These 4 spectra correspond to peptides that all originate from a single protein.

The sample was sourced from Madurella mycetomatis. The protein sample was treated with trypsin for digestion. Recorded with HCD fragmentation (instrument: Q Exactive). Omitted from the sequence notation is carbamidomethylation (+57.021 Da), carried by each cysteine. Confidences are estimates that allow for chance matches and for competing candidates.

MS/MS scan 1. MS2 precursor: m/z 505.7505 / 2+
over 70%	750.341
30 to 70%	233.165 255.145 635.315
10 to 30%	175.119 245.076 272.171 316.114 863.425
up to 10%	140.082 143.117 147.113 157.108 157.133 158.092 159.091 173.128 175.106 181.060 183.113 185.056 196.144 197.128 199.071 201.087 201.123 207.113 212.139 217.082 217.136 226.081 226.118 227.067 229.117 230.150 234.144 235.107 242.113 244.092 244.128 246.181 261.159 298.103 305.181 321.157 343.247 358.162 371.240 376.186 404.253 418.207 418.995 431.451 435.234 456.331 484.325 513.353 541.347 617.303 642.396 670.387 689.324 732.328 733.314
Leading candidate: FIDEAYPR
Certainty: 99%
Competing matches: nothing close
Marked peaks: y1 175.119, y2 272.171, y3 435.234, y5 635.315, y6 750.341, y7 863.425, b2 261.159, b3 376.186, y1-18 157.108, y1-17 158.092, y2-17 255.145, y3-17 418.207, y5-18 617.303, y6-18 732.328, y6-17 733.314, a2 233.165, int. EA 201.087, int. ID-28 201.123, int. AY-28 207.113, int. DE-28 217.082, int. DE-18 227.067, int. ID 229.117, int. AY 235.107, int. DE 245.076, int. DEA-18 298.103, int. DEA 316.114, int. IDE 358.162

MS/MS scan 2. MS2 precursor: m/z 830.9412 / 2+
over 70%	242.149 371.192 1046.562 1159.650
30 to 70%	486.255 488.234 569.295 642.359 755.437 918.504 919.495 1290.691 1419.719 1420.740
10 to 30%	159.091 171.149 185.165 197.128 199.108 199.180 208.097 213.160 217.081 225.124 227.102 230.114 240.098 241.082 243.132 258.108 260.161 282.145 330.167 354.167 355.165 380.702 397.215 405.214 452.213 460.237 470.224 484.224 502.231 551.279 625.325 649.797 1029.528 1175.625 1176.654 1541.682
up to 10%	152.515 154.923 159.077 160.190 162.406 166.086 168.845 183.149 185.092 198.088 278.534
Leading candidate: IQEMLQYLRPEQL
Certainty: 99%
Competing matches: nothing close
Marked peaks: y2 260.161, y4 486.255, y5 642.359, y6 755.437, y7 918.504, y8 1046.562, y9 1159.650, y10 1290.691, y11 1419.719, b2 242.149, b3 371.192, b4 502.231, b9 1175.625, y2-17 243.132, y5-17 625.325, y8-17 1029.528, b2-17 225.124, b3-17 354.167, b4-18 484.224, int. PE-28 199.108, int. PE 227.102, int. QE-28 230.114, int. QE-18 240.098, int. QE 258.108, int. LQY 405.214

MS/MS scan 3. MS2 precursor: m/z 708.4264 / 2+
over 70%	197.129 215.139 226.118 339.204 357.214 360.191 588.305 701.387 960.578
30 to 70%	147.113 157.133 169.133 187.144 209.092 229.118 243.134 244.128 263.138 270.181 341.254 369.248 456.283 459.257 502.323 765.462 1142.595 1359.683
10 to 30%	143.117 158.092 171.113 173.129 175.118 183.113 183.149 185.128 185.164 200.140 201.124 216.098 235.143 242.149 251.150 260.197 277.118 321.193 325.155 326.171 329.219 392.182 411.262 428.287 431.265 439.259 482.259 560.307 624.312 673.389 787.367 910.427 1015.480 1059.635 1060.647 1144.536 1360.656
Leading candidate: DKLVPVYVELLK
Certainty: 99%
Competing matches: nothing close
Marked peaks: y1 147.113, y2 260.197, y4 502.323, y8 960.578, y9 1059.635, b2 244.128, b3 357.214, b4 456.283, b2-18 226.118, b3-18 339.204, b4-17 439.259, a3 329.219, a4 428.287, int. KLV 341.254, int. PVY 360.191, int. YVE 392.182, int. VPVY 459.257, int. PVYVE 588.305, int. PVYVEL 701.387, y9 iso1 1060.647

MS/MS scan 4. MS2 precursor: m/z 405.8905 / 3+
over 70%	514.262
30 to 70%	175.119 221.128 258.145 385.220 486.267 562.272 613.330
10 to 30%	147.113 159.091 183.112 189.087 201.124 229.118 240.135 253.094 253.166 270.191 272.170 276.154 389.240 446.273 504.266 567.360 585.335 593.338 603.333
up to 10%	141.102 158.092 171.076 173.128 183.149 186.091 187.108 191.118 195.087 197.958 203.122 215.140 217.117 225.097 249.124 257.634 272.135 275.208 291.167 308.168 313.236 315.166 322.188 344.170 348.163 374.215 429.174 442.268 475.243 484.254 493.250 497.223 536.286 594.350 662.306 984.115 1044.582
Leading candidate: LRDEVVDLEK
Certainty: 99%
Competing matches: nothing close
Marked peaks: y1 147.113, y2 276.154, y3 389.240, y4 504.266, y5 603.333, b2 270.191, b3 385.220, b4 514.262, b4^2+ 257.634, b5 613.330, y2-18 258.145, b2-17 253.166, b4-17^2+ 249.124, a4 486.267, a5 585.335

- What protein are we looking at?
  5-methyltetrahydropteroyltriglutamate--homocysteine S-methyltransferase (MMYC01_210175, A0A175VRB1).

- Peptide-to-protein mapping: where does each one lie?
  DKLVPVYVELLK (185-196), LRDEVVDLEK (591-600), FIDEAYPR (688-695), IQEMLQYLRPEQL (719-731).

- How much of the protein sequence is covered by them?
  A total of 43 of 768 residues (6%).